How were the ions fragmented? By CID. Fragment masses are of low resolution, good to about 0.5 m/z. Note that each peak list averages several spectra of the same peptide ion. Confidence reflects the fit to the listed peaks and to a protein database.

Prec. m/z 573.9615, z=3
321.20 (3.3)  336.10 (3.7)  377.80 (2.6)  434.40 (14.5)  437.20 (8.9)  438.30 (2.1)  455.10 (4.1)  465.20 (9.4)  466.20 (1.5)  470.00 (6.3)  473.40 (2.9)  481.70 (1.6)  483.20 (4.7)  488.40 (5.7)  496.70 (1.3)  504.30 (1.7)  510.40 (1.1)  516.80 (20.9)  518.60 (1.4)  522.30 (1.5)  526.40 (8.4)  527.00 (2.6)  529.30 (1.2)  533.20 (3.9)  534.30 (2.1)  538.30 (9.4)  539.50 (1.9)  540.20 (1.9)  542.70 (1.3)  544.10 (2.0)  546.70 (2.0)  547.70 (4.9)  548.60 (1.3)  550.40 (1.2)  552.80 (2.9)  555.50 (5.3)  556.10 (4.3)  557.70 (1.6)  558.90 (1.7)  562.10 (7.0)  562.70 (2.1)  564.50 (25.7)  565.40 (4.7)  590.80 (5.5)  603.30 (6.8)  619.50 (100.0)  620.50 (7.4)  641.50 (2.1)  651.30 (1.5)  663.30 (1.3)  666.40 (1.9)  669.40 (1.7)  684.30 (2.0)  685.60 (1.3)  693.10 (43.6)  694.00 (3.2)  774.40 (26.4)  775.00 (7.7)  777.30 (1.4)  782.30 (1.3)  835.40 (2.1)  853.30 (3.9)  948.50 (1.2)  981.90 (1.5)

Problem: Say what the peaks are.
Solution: {"y5(2+)": 321.20, "b3": 336.10, "y7(2+)": 434.40, "b4-18": 465.20, "b4-18 iso1": 466.20, "y8(2+)": 470.00, "b4": 483.20, "y13(3+)": 516.80, "y9(2+)": 526.40, "y10(2+)": 590.80, "y11(2+)": 619.50, "y12(2+)": 693.10, "y13(2+)": 774.40, "b8-18": 835.40, "b8": 853.30}

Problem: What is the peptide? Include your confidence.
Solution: GDYFGELALIHETVR
Match confidence: 99%